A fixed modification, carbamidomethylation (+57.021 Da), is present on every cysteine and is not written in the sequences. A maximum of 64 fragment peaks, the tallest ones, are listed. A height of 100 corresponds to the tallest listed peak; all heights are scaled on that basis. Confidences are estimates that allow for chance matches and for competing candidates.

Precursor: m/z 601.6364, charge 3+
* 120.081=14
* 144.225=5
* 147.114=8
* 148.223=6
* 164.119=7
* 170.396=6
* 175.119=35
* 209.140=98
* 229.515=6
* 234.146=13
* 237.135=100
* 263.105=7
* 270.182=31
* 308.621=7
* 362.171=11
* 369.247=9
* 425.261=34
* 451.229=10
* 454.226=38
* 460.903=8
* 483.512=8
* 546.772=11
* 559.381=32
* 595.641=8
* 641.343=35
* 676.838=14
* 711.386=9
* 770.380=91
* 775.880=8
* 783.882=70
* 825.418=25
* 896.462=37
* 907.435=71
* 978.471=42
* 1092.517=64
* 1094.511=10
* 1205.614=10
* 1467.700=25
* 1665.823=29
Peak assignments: 175.119 [y1 +R] | 425.261 [y3 +LH] | 641.343 [y5 +TD] | 770.380 [y6 +E] | 907.435 [y7 +H] | 454.226 [y7++] | 978.471 [y8 +A] | 1092.517 [y9 +N] | 546.772 [y9++] | 1205.614 [y10 +L] | 676.838 [y11++ +F] | 1467.700 [y12 +D] | 783.882 [y13++ +V] | 1665.823 [y14 +V] | 237.135 [b2 +HV] | 451.229 [b4 +VD] | 711.386 [b6 +FL] | 825.418 [b7 +N] | 896.462 [b8 +A] | 209.140 [a2] | 595.641 [p-H2O+++] | 263.105 [int. DF] | 362.171 [int. VDF] | 120.081 [Imm-F]
Likeliest peptide: HVVDFLNAHETDLHR - 99%
Modifications: none; Elemental formula: C79H119N25O24; Monoisotopic mass: 1801.8860 Da; Error: +0.8 ppm; Matched intensity: 84%; Bonds covered: 12 of 14; Precursor neutral mass: 1801.887 Da; Residues whose order the peaks leave open: T11-D12, L13-H14

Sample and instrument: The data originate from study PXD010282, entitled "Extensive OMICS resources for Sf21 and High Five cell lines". Organisms in this study: Spodoptera frugiperda and Trichoplusia ni. Recorded for this sample: strain: High Five; material: cells; extract: tryptic peptides, high pH reversed-phase prefractionated; method: MaxQuant Andromeda peak list, HCD FTMS. Protease for the digest: trypsin. Fragment m/z values are singly charged equivalents where a charge could be assigned, and as recorded otherwise.